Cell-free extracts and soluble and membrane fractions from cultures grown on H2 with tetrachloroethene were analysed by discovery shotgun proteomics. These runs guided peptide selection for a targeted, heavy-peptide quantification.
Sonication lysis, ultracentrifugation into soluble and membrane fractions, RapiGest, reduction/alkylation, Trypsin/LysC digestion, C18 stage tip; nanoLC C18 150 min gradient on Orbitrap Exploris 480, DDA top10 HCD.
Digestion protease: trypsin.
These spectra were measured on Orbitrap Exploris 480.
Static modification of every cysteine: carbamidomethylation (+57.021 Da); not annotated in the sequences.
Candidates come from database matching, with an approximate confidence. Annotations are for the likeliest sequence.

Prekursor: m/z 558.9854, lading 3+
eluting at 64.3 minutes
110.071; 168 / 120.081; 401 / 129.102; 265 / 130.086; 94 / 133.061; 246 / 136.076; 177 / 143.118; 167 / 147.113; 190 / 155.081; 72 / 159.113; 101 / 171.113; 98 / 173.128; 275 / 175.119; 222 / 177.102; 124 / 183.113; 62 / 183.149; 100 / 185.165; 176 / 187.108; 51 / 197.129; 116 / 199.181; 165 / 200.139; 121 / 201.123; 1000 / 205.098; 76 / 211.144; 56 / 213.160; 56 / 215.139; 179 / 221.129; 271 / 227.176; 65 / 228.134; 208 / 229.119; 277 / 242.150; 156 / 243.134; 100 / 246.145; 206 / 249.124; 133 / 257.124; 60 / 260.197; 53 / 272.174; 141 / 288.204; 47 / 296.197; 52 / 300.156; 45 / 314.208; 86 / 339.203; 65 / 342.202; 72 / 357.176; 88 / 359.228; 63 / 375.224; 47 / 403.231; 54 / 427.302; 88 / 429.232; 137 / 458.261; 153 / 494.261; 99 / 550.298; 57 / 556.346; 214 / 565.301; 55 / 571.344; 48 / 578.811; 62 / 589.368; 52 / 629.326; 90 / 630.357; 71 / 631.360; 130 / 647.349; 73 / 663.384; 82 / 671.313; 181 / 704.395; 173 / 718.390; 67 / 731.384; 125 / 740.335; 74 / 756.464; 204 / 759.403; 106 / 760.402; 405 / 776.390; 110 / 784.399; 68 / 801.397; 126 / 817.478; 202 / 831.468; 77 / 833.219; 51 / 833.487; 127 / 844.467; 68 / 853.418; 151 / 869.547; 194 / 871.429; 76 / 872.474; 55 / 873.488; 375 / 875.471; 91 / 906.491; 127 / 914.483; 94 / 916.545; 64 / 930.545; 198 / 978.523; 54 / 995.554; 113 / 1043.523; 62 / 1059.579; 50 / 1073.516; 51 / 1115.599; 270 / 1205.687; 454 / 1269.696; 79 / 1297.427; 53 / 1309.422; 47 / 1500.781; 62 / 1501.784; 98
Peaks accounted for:
- 110.071: imm H
- 129.102: y1-H2O
- 130.086: y1-NH3
- 147.113: y1
- 201.123: a2
- 229.119: b2
- 357.176: b3
- 375.224: y3
- 978.523: y8-NH3
- 995.554: y8
- 1205.687: y10
Proposed peptides:
- DIQLPIQEHLIVEK [favoured]
Observed mass: 1673.934 Da